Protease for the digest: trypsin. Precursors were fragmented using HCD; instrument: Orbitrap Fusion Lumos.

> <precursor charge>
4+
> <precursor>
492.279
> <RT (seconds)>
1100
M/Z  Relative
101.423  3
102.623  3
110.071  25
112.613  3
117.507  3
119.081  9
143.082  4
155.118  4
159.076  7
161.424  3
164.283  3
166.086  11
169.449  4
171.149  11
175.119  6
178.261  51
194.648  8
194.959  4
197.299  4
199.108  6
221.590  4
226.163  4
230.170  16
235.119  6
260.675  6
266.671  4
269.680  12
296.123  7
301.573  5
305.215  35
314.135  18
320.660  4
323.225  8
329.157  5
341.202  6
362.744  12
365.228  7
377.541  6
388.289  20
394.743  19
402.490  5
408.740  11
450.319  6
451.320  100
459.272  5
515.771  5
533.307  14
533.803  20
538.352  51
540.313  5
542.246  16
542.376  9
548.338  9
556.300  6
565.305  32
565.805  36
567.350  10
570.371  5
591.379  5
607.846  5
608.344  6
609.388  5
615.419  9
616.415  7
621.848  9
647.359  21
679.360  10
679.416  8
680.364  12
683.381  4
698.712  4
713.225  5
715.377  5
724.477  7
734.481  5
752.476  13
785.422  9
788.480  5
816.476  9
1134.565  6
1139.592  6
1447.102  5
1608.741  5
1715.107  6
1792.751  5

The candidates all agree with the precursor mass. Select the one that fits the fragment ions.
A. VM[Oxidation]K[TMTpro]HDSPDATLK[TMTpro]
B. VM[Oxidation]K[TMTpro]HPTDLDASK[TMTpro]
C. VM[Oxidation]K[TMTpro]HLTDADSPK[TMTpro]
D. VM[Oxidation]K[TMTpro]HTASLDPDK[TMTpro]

Candidate B. The b and y ion matches total 5 for A, 11 for B, 5 for C and 6 for D.

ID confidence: 98%
Matched peaks: y1 (451.320) | y2 (538.352) | b7++ isotope (565.805) | intact tag (305.215) | b7++ (565.305) | imm(H) (110.071) | internal-PTD (314.135) | internal-PTDLD (542.246) | b4-CH4SO (752.476) | y2++ (269.680) | b4++ (408.740) | b9++ (679.360) | b4 (816.476) | b3-CH4SO (615.419) | b8++ (621.848) | b3 (679.416) | internal-PTD-H2O (296.123) | y2-H2O++ (260.675) | b7-H2O++ (556.300) | y3-H2O (591.379) | y3 (609.388) | a4 (788.480) | y1++ (226.163)